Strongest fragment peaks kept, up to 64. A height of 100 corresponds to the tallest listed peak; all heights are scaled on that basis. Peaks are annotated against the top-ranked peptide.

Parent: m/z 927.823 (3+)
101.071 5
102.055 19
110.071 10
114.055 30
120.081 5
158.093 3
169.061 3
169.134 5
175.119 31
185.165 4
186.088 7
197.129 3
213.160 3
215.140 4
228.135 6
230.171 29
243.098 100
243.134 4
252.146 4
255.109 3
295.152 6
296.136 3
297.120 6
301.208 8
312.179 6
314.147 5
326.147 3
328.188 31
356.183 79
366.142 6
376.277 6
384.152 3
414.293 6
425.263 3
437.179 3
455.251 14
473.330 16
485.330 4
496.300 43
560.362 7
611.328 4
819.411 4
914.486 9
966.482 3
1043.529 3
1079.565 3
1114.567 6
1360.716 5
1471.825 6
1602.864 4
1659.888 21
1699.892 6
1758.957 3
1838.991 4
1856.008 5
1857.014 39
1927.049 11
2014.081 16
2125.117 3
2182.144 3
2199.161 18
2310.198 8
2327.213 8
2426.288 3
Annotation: [(101.07, "Imm-Q"), (102.06, "Imm-E"), (110.07, "Imm-H"), (114.06, "b1"), (120.08, "Imm-F"), (158.09, "y1-17"), (169.13, "internal PV-28"), (175.12, "y1"), (185.17, "internal LV-28"), (186.09, "internal QG"), (197.13, "internal PV"), (213.16, "internal LV"), (215.14, "internal EL-28"), (228.14, "internal VQ"), (230.17, "intact tag"), (243.10, "b2"), (243.13, "internal EL"), (295.15, "y2-17"), (312.18, "y2"), (314.15, "internal QGQ"), (328.19, "a3"), (356.18, "b3"), (425.26, "y3"), (455.25, "b4"), (496.30, "y4"), (611.33, "y5"), (914.49, "y8"), (1043.53, "y9"), (1114.57, "y10"), (1471.83, "y11"), (1602.86, "y12"), (1659.89, "y13"), (1758.96, "y14"), (1838.99, "y15-17"), (1856.01, "y15"), (1927.05, "y16"), (2014.08, "y17"), (2125.12, "y18-17"), (2182.14, "y19-17"), (2199.16, "y19"), (2310.20, "y20-17"), (2327.21, "y20"), (2426.29, "y21")]
Rank 1: [Acetyl]-AELVQGQSAPVGMK[TMT6plex]AEGFVDALHR (0.99)
Mods: acetylation on the N-terminus and a TMT 6/10/11-plex tag on K14
Explained intensity: 81%
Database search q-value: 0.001
Source protein: Far upstream element-binding protein 3 (FUBP3, Q96I24)
Location: 2-25
Species: Homo sapiens
Observed mass: 2780.447 Da
Residues the ladder does not order: G6-Q7, G17-V19

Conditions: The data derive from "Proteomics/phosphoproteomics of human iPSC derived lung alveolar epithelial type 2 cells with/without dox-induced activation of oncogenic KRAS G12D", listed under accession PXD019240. Taxonomy: Homo sapiens. The sample: strain: iPSC line with NKX2-1 GFP and SFTPC tdTomato reporters; material: iPSC-derived alveolar epithelial type 2 cells; genotype: doxycycline-inducible KRAS G12D in AAVS1; extract: whole proteome; tmt mix: doxycycline vs vehicle. Digest: trypsin. The mass spectrometer used for acquisition was Q Exactive HF-X. Processing: isotope clusters collapsed and converted to charge 1; other peaks left as measured.